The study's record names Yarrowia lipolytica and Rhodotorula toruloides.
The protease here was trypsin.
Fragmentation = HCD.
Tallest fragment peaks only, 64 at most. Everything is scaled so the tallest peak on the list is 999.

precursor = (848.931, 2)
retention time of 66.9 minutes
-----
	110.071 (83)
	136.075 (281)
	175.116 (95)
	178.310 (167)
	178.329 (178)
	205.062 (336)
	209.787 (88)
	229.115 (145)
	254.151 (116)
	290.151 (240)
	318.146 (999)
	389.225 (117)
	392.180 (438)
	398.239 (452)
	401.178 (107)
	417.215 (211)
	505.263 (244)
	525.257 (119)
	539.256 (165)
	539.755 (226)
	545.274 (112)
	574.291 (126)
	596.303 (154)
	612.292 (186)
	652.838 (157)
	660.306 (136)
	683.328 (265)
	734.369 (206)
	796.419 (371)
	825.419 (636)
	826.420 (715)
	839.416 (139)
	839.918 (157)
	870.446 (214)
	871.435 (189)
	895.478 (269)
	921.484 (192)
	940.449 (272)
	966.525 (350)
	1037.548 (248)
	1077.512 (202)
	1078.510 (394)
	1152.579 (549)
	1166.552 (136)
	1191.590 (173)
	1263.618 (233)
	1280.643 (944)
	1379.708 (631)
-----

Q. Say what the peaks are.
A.
525.257,y5
612.292,y6 +S
683.328,y7 +A
796.419,y8 +L
895.478,y9 +V
966.525,y10 +A
1037.548,y11 +A
1152.579,y12 +D
1280.643,y13 +Q
1379.708,y14 +V
205.062,b2 +M[+15.9949]G
318.146,b3 +L
417.215,b4 +V
545.274,b5 +Q
660.306,b6 +D
1263.618,y13-NH3
596.303,b6-CH4SO
290.151,a3
839.918,precursor-H2O 2+
398.239,internal-GLVQ
136.075,immonium Y

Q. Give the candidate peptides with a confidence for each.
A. M[+15.9949]GLVQDAAVLASSGYAK
Assignment confidence: high
Runners-up: none

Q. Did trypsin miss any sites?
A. None.

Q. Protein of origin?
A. Aminopeptidase (RHTO0S_03e05908g, A0A061AS54, Rhodotorula toruloides), residues 635 to 651; number of other genes with the same peptide: 2.